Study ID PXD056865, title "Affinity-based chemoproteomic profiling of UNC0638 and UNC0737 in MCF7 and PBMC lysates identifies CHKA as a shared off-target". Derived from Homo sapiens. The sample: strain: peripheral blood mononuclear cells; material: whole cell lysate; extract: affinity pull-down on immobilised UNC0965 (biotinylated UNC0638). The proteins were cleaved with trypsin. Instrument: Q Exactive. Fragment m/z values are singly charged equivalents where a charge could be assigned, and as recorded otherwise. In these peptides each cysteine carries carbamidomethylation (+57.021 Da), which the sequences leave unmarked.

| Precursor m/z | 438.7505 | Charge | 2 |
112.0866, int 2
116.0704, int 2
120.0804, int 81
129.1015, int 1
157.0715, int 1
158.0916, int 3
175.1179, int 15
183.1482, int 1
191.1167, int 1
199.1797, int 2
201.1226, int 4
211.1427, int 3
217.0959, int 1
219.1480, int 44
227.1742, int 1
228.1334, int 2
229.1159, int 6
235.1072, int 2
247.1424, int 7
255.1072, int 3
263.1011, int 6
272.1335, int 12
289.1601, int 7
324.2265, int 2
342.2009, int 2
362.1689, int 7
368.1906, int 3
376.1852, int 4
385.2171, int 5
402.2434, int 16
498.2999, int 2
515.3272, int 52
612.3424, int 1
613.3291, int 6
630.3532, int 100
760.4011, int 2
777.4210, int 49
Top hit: VFDLLNR 99%
PTMs: none | Formula: C40H65N11O11 | Calculated monoisotopic mass: 875.4865 Da | Intensity explained: 96% | Cleavages seen: 6 of 6 | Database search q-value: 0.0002 | Organism: Homo sapiens | Precursor neutral mass: 875.486 Da | Stretches of unproven order: none
Peak assignments:
175.1179,y_1
289.1601,y_2
402.2434,y_3
515.3272,y_4
630.3532,y_5
777.4210,y_6
247.1424,b_2
362.1689,b_3
158.0916,y_1-NH3
272.1335,y_2-NH3
385.2171,y_3-NH3
498.2999,y_4-NH3
612.3424,y_5-H2O
613.3291,y_5-NH3
760.4011,y_6-NH3
219.1480,a_2
199.1797,internal-LL-CO
201.1226,internal-DL-CO
227.1742,internal-LL
228.1334,internal-LN
229.1159,internal-DL
235.1072,internal-FD-CO
263.1011,internal-FD
342.2009,internal-DLL
376.1852,internal-FDL
112.0866,Imm-R-NH3
120.0804,Imm-F